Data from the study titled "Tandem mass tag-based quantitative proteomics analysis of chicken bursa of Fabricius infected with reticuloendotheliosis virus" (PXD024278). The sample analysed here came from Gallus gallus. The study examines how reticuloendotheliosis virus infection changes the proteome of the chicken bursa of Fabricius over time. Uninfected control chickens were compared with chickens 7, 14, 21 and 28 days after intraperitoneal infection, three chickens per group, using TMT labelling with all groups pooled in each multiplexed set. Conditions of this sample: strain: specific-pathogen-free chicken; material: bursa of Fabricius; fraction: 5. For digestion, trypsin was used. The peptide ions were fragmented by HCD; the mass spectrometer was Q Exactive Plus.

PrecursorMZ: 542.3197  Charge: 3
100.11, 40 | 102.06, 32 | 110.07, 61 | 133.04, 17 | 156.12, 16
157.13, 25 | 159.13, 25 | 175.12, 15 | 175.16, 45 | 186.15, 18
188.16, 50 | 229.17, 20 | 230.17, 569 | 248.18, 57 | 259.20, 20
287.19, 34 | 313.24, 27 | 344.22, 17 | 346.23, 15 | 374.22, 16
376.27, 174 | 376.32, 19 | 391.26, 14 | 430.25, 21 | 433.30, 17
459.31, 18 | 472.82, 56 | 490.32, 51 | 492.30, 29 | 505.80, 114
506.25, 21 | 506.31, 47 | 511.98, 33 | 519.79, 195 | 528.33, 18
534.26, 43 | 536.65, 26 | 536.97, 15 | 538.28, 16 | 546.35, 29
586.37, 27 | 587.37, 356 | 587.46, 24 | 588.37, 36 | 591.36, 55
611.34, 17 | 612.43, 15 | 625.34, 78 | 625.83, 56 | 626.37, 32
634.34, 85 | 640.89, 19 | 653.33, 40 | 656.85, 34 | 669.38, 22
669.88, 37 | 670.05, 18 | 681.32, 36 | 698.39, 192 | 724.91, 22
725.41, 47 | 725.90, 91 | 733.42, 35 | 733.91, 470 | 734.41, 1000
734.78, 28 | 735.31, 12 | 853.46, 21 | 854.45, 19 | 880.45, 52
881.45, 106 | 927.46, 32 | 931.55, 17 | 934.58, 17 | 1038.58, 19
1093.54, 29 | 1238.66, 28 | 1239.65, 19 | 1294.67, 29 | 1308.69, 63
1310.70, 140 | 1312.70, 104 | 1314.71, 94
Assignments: 376.27 -> y1 +K(tmt); 490.32 -> y2 +N; 587.37 -> y3 +P; 472.82 -> y4 2+ +K(tmt); 546.35 -> y5 2+ +F; 626.37 -> y6 2+ +C(cam); 669.88 -> y7 2+ +S; 287.19 -> b1 +(tmt)-G; 374.22 -> b2 +S; 534.26 -> b3 +C(cam); 681.32 -> b4 +F; 1038.58 -> b5 +K(tmt); 519.79 -> b5 2+; 625.34 -> b7 2+ +PN; 259.20 -> a1; 346.23 -> a2; 653.33 -> a4; 536.65 -> parent-NH3 3+; 133.04 -> immonium C(cam); 230.17 -> intact tag
Sequence: (tmt)-GSC(cam)FK(tmt)PNK(tmt)
Match probability: 99%
Other contenders: none close
Mods: a TMT 6/10/11-plex tag on the N-terminus, carbamidomethylation on C3, a TMT 6/10/11-plex tag on K5 and a TMT 6/10/11-plex tag on K8
Molecular formula: C64[13C]12H124N15[15N]3O18S
Monoisotopic mass: 1623.9375 Da
Precursor error: -0.2 ppm
Share of listed intensity explained: 32%
Bonds covered: 7 of 7
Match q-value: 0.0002
Order taken from the database: none